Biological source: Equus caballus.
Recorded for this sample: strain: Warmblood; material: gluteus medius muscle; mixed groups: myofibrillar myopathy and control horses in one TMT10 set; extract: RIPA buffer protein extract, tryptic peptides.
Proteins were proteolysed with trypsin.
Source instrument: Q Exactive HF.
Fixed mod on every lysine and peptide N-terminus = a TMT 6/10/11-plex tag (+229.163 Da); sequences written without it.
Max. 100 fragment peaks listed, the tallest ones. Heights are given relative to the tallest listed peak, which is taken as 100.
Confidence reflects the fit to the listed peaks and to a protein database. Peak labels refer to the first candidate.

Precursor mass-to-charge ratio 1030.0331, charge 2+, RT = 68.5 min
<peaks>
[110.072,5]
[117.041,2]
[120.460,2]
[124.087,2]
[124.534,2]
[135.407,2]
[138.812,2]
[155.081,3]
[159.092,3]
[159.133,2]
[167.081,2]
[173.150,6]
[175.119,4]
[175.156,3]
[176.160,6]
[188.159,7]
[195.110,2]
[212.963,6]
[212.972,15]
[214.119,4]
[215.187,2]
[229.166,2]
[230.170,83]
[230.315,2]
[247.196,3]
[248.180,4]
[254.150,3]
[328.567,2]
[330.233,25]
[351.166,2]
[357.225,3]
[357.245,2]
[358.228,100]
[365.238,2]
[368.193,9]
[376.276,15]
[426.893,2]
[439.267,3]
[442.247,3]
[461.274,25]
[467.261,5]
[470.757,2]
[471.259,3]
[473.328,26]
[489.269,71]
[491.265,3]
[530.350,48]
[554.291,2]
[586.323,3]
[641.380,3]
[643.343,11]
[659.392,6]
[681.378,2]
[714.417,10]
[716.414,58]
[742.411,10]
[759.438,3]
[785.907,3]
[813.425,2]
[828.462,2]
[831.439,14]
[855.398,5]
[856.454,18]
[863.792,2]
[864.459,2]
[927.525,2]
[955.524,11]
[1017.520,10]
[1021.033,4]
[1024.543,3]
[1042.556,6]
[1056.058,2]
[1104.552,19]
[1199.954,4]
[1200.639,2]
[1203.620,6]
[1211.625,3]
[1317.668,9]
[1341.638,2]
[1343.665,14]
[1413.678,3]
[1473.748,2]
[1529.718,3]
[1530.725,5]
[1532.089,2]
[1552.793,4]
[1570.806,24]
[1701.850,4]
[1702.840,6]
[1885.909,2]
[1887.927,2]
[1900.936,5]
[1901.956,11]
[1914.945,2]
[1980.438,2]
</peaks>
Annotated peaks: 376.276 [y1 +K] | 473.328 [y2 +P] | 530.350 [y3 +G] | 659.392 [y4 +E] | 716.414 [y5 +G] | 831.439 [y6 +D] | 1017.520 [y7 +W] | 1104.552 [y8 +S] | 1203.620 [y9 +V] | 1317.668 [y10 +N] | 1473.748 [y12 +GV] | 1570.806 [y13 +P] | 785.907 [y13++] | 1701.850 [y14 +M] | 358.228 [b1 +Q] | 489.269 [b2 +M] | 586.323 [b3 +P] | 643.343 [b4 +G] | 742.411 [b5 +V] | 856.454 [b6 +N] | 955.524 [b7 +V] | 1042.556 [b8 +S] | 1343.665 [b10 +WD] | 1529.718 [b12 +GE] | 641.380 [y4-H2O] | 813.425 [y6-H2O] | 1552.793 [y13-H2O] | 471.259 [b2-H2O] | 1024.543 [b8-H2O] | 330.233 [a1] | 461.274 [a2] | 714.417 [a5] | 828.462 [a6] | 927.525 [a7] | 1021.033 [p-H2O++] | 155.081 [internal-PG] | 214.119 [internal-VN] | 254.150 [internal-PGV] | 368.193 [internal-PGVN] | 467.261 [internal-PGVNV] | 554.291 [internal-PGVNVS] | 159.092 [imm W] | 230.170 [cleaved tag] | 1530.725 [b12 isotope] | 1702.840 [y14 isotope]
Best hit: QMPGVNVSWDGEGPK
Confidence: confident, 99%
Formula: C85[13C]8H145N21[15N]2O27S | Monoisotopic mass: 2058.0610 Da | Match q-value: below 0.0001 | Measured neutral mass: 2058.052 Da | Order not shown by the fragments: none